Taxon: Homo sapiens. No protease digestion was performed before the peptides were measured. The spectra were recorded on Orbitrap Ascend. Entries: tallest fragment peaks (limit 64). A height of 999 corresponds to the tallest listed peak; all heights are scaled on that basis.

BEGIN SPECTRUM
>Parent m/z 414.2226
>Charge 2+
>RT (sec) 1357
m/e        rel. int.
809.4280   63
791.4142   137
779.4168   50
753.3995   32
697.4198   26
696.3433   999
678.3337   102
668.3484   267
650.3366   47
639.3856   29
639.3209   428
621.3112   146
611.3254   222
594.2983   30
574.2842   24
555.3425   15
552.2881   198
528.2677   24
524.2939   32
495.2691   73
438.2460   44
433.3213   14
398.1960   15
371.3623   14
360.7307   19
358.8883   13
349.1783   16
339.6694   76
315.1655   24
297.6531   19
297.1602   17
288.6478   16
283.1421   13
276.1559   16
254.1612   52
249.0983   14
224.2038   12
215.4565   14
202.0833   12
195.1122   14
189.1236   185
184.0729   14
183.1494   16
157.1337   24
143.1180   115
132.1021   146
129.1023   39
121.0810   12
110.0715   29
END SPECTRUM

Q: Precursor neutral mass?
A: 826.431 Da, calculated as (m/z − 1.00728) × 2.

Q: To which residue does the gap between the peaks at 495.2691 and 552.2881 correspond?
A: They sit 57.0190 apart, and that matches glycine (G) (residue mass 57.0215).

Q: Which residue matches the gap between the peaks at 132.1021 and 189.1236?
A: The difference is 57.0215, which corresponds to glycine (G), residue mass 57.0215.

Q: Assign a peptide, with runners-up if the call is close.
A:
1. RPPSGGSGL	confident

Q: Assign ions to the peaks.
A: 132.1021 y1; 184.0729 int. SGG-H2O; 189.1236 y2; 195.1122 int. PP; 202.0833 int. SGG; 254.1612 b2; 276.1559 y3; 315.1655 y4-H2O; 339.6694 b8-H2O 2+; 438.2460 b4; 495.2691 b5; 524.2939 a6; 552.2881 b6; 574.2842 y7; 611.3254 a7; 621.3112 b7-H2O; 639.3209 b7; 668.3484 a8; 678.3337 b8-H2O; 696.3433 b8